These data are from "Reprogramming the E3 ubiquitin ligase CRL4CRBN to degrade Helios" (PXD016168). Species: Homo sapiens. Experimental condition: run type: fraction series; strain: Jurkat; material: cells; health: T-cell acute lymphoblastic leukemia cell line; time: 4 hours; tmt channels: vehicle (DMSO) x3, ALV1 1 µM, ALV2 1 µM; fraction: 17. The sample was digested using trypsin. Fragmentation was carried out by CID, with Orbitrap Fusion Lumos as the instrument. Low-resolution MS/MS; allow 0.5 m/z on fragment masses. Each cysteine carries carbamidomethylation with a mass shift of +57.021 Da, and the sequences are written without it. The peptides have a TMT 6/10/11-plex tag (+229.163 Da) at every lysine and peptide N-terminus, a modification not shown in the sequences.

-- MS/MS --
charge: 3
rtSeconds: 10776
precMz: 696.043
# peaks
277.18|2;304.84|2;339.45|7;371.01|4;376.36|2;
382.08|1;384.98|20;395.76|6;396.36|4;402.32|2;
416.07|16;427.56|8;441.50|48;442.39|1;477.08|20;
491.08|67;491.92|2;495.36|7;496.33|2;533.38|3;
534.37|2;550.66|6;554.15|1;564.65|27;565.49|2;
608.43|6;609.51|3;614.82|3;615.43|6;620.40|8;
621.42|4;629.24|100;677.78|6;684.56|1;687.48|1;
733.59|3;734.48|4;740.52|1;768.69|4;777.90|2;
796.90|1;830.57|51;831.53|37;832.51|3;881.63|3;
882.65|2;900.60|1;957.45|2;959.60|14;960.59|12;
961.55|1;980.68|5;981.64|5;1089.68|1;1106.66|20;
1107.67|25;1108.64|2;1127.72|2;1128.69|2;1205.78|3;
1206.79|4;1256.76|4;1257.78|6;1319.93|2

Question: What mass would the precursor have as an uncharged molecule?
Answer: The expression (m/z − 1.00728) × 3 evaluates to 2085.107 Da.

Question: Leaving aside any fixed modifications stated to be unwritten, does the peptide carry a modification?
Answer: Nope.

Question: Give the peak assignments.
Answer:
- y3 +NLR, 402.32
- y4 +M, 533.38
- y5 +S, 620.40
- y6 +L, 733.59
- y7 +P, 830.57
- y7^2+, 416.07
- y8 +E, 959.60
- y9 +F, 1106.66
- y10 +V, 1205.78
- b2 +QH, 495.36
- b3 +L, 608.43
- b4^2+ +C, 384.98
- b5 +L, 881.63
- b5^2+, 441.50
- b6 +V, 980.68
- b6^2+, 491.08
- b7 +F, 1127.72
- b7^2+, 564.65
- b8 +E, 1256.76
- b8^2+, 629.24
- b2 isotope, 496.33
- b3 isotope, 609.51
- y5 isotope, 621.42

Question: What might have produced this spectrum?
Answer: QHLCLVFEPLSMNLR
Estimated confidence: 0.99

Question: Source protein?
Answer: Serine/threonine-protein kinase PRP4 homolog (PRP4K, Q13523), residues 761 to 775.

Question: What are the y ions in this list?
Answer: y3, y4, y5, y6, y7, y8, y9 and y10.

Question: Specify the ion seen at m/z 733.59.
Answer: m/z 733.59 is y6: the last 6 residues (LSMNLR), charge 1+.